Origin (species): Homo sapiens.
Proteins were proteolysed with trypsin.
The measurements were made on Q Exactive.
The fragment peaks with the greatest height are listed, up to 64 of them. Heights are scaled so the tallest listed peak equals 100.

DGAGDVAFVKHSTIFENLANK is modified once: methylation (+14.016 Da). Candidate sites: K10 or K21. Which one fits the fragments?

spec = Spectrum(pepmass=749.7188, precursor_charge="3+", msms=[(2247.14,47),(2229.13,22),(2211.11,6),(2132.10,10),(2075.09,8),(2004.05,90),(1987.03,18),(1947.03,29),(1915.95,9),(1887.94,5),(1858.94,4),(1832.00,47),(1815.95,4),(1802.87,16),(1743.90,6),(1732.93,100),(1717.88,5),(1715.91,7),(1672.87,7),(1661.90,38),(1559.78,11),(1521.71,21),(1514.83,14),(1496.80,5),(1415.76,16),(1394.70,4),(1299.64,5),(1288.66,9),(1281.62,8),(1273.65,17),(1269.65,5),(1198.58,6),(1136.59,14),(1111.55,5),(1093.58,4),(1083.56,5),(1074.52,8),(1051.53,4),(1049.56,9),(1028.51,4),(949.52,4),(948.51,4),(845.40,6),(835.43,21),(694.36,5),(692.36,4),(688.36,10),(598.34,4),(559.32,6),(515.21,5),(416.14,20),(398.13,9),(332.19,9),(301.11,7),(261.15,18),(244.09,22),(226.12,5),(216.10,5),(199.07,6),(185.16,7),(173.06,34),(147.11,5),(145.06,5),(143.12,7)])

The site that agrees with y2+ at 261.15, y7+ at 835.43 and y11+ at 1273.65 is K10 and not K21. The modification is assigned to K10: DGAGDVAFVK[Methyl]HSTIFENLANK.

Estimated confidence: 90%
Fragment ions:
1732.93,y15+
2004.05,y18+
2247.14,precursor+
1832.00,y16+
1661.90,y14+
173.06,b2+
1947.03,y17+
244.09,b3+
835.43,y7+
416.14,b5+
261.15,y2+
1273.65,y11+
1802.87,b17+
1415.76,y12+
1136.59,y10+
1514.83,y13+
1559.78,b15+
688.36,y6+
2132.10,y20+
1049.56,y9+
398.13,b5-H2O+
1915.95,b18+
332.19,y3+
1281.62,b13-H2O+
2075.09,y19+
1715.91,y15-NH3+
301.11,b4+
559.32,y5+
1198.58,b12+
515.21,b6+
147.11,y1+
1111.55,b11+
145.06,a2+
216.10,a3+
1299.64,b13+
1083.56,a11+
949.52,y8+ isotope
948.51,y8+
1394.70,b14-H2O+